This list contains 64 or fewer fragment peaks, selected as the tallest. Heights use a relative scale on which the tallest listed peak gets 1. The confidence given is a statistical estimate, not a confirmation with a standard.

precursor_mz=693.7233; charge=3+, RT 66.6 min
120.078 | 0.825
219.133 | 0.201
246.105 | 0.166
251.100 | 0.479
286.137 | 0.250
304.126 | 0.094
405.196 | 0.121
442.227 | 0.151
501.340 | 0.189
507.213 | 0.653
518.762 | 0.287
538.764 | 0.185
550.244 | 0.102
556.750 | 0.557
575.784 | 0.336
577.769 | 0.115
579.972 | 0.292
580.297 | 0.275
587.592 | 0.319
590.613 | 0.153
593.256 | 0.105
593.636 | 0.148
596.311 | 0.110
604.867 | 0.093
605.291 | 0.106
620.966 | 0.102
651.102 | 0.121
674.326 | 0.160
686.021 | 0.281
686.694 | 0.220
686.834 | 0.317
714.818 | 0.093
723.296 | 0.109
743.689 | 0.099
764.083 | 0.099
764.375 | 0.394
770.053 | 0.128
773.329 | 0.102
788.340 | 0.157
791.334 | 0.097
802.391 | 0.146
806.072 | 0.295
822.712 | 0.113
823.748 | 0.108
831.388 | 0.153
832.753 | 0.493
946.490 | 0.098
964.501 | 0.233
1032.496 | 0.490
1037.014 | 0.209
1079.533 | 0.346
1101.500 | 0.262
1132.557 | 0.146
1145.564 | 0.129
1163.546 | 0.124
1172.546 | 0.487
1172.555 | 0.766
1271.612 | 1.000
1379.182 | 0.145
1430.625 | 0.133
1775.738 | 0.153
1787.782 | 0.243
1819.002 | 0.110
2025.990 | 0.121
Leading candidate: LFFYTTVPWKPKPLVDK
P(correct): 60%
Other possibilities: anything else, 40%
Peaks accounted for: 1819.002: y15

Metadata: The sample was obtained from Cuniculiplasma divulgatum. Experimental condition: strain: S5 (JCM 30642T); material: cells; medium: modified DSMZ medium 88. Enzyme used for proteolysis: trypsin.